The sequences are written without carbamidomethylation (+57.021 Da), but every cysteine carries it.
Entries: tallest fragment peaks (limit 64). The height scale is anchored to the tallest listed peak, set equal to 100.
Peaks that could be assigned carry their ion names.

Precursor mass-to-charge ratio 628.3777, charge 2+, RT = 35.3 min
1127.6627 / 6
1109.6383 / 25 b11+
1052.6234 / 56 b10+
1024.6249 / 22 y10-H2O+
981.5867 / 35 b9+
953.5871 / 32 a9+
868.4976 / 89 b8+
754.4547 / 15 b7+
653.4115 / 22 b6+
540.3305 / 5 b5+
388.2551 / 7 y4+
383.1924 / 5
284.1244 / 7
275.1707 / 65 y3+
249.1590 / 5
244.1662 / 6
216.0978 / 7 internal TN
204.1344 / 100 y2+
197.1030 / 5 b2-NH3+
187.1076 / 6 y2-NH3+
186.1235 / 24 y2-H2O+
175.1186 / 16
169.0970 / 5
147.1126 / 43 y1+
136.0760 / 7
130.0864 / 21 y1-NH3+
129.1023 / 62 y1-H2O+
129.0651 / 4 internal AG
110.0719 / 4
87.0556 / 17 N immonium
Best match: GRLNVLTNIAGK [99%]
Calculated mass: 1254.7408 Da; Error: +0.0 ppm; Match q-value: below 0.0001

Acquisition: The origin of the sample is Microbacterium sp. The sample: strain: HG3. enzyme=trypsin. Mass spectrometer: Q Exactive HF.